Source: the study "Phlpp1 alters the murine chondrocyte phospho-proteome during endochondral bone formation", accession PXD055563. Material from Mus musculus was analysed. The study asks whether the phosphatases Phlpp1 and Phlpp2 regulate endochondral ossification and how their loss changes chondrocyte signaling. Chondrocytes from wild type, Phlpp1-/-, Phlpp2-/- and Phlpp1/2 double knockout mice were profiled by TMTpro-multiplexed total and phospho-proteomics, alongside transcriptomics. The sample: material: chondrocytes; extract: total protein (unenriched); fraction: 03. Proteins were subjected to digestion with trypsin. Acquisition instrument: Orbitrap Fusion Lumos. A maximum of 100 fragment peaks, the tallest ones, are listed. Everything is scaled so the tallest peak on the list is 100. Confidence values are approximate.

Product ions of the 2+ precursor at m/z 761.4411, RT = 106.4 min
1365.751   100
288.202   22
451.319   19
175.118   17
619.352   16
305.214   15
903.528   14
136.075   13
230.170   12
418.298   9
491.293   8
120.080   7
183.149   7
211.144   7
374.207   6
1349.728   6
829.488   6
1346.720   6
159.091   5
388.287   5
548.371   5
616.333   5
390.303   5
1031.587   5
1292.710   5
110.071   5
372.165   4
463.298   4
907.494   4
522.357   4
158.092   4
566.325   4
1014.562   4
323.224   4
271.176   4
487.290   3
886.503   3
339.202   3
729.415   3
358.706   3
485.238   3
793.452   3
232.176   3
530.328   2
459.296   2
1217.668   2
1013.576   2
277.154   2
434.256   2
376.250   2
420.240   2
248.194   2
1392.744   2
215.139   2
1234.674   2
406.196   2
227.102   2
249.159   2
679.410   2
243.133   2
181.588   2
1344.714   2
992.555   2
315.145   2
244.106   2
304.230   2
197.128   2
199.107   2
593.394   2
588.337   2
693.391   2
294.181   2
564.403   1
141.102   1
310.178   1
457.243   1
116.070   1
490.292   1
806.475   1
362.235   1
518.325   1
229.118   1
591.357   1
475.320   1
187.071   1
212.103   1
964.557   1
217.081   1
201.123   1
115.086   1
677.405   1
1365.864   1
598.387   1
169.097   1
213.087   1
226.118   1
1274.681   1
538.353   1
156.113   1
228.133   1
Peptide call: [TMTpro]-WQPLYLEIR (confidence 99%)
Molecular formula: C67[13C]7H113N15[15N]2O17
Calculated monoisotopic mass: 1520.8676 Da
Mass error: +0.0 ppm
Share of listed intensity explained: 37%
Bond coverage: 7 of 8
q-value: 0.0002
From protein: Tyrosine-protein phosphatase non-receptor type 2 (Ptpn2, Q06180)
Position in protein: 18-26
Protein's organism: Mus musculus
Neutral mass: 1520.868 Da
Stretches of unproven order: L6-E7
Labelled peaks: 136.075 = immonium Y, 158.092 = y1-NH3, 159.091 = immonium W, 175.118 = y1, 271.176 = y2-NH3, 288.202 = y2, 305.214 = whole tag, 339.202 = internal-QPL, 374.207 = internal-PLY, 406.196 = internal-YLE, 463.298 = a1, 487.290 = internal-PLYL, 491.293 = b1, 530.328 = y4, 591.357 = a2, 616.333 = internal-PLYLE, 619.352 = b2, 693.391 = y5, 729.415 = internal-PLYLEI, 806.475 = y6, 829.488 = b4, 886.503 = y7-NH3, 903.528 = y7, 964.557 = a5, 992.555 = b5, 1013.576 = y8-H2O, 1014.562 = y8-NH3, 1031.587 = y8, 1234.674 = b7